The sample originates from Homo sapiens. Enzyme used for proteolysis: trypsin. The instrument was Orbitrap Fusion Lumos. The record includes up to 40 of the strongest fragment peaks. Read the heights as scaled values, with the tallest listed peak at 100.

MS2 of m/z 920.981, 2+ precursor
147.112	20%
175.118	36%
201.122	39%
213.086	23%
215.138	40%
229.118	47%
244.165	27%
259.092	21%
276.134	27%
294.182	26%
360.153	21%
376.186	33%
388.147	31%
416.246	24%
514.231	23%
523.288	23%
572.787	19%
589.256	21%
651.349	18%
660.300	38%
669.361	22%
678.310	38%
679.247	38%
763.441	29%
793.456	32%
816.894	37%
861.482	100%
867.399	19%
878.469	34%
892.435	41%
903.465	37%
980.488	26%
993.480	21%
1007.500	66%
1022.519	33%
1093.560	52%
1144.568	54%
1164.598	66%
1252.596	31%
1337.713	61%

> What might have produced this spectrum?
DLFQPEHLPLQTQFK
Chance of being right: 99%

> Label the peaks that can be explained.
y1	147.11
a2	201.12
b2	229.12
y2	294.18
b3	376.19
y4	523.29
y5	651.35
y11 2+	669.36
y7	861.48
b7	867.40
b8	980.49
y11	1337.71

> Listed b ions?
b2, b3, b7 and b8.